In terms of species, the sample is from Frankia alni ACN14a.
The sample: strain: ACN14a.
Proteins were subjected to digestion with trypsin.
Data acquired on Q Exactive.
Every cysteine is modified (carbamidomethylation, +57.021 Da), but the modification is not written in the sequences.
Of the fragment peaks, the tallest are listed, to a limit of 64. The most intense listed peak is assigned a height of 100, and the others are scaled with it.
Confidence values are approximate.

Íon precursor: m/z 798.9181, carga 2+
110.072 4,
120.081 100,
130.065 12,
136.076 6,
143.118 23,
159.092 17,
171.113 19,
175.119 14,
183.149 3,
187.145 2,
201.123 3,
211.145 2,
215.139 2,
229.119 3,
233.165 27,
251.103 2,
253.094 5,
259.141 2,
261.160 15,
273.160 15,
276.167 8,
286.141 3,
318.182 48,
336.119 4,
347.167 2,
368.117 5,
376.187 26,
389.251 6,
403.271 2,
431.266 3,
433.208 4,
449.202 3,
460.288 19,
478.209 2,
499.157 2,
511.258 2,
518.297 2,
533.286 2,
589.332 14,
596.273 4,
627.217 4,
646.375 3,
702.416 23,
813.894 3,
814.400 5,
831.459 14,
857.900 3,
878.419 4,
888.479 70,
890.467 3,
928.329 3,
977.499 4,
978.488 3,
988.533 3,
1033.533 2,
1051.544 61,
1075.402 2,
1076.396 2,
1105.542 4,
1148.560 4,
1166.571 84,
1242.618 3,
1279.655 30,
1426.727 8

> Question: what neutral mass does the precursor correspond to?
From (m/z − 1.00728) × 2 we get 1595.822 Da.

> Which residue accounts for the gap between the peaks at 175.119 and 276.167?
The gap is 101.048, which matches threonine (T), residue mass 101.048.

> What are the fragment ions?
| m/z | ion |
|---|---|
| 175.119 | y1 |
| 276.167 | y2 |
| 389.251 | y3 |
| 460.288 | y4 |
| 589.332 | y5 |
| 702.416 | y6 |
| 831.459 | y7 |
| 888.479 | y8 |
| 1051.544 | y9 |
| 1166.571 | y10 |
| 1279.655 | y11 |
| 1426.727 | y12 |
| 171.113 | b2 |
| 318.182 | b3 |
| 431.266 | b4 |
| 259.141 | y2-NH3 |
| 1033.533 | y9-H2O |
| 1148.560 | y10-H2O |
| 143.118 | a2 |
| 403.271 | a4 |
| 187.145 | internal-LT-CO |
| 201.123 | internal-LD-CO |
| 215.139 | internal-LT |
| 229.119 | internal-LD |
| 233.165 | internal-IF-CO |
| 261.160 | internal-IF |
| 336.119 | internal-DYG |
| 376.187 | internal-FLD |
| 449.202 | internal-LDYG |
| 120.081 | immonium F |
| 136.076 | immonium Y |

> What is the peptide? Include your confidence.
GIFLDYGELEALTR
Est. probability: 99%

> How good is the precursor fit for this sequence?
We calculate m/z 798.9170, so the error is +1.3 ppm.

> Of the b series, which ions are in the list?
b2, b3 and b4.